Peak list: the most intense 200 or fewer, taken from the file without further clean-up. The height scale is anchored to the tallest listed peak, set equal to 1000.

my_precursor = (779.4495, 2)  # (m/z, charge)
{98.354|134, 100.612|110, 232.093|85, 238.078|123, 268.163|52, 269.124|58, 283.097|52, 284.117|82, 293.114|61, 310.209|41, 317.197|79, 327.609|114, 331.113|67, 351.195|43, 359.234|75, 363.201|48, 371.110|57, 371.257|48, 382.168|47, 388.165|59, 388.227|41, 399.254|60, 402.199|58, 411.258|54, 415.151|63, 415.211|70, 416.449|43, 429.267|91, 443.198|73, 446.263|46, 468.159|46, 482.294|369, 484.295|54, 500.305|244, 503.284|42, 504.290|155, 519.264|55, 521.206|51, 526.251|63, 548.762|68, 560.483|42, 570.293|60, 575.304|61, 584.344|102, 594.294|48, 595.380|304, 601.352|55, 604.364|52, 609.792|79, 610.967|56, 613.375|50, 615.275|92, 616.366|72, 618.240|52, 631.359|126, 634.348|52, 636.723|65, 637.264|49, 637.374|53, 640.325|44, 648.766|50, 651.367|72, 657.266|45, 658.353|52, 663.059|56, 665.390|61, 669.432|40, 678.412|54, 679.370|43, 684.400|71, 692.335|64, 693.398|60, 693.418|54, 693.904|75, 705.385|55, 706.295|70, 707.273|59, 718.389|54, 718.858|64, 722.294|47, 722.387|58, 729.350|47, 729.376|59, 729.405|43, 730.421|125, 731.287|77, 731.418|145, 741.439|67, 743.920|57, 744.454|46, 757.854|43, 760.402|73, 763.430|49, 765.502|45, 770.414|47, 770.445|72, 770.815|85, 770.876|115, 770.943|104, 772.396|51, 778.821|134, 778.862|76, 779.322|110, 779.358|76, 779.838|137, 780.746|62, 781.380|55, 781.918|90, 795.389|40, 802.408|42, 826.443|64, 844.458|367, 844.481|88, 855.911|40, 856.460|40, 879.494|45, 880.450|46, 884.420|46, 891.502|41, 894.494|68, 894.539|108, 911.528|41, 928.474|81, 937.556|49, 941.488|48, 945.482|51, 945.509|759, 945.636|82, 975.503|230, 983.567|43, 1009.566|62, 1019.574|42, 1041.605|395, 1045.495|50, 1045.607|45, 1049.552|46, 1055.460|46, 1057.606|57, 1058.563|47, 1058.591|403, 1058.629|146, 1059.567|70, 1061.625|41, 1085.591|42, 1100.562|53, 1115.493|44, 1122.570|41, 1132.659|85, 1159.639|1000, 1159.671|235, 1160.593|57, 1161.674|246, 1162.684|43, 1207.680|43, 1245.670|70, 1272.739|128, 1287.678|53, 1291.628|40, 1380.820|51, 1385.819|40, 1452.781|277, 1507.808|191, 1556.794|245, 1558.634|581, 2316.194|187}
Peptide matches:
  ATLITITNNIGSIAR (99%)
Chemical formula: C67H120N20O22
Mass error: -2.7 ppm
Backbone bonds with an ion: 12 of 14
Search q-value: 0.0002
Protein: Pantothenate kinase 2, mitochondrial (Pank2, Q7M753)
Taxon: Mus musculus
Measured neutral mass: 1556.884 Da
Residues whose order the peaks leave open: I13-R15
Peak annotations:
y3	359.234
y4	446.263
y5	503.284
y6	616.366
y7	730.421
y8	844.458
y9	945.509
y10	1058.591
y11	1159.639
y12	1272.739
y13	1385.819
y13(2+)	693.418
y14(2+)	743.920
b4	399.254
b5	500.305
y8-H2O	826.443
y9-NH3	928.474
y13-H2O(2+)	684.400
b3-H2O	268.163
b5-H2O	482.294
b6-H2O	595.380
prec-H2O(2+)	770.445
prec-NH3(2+)	770.943
int TLIT	429.267

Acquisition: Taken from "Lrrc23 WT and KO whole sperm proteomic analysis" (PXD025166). The analysed material came from Mus musculus. Proteolysis: trypsin. The instrument was timsTOF Pro.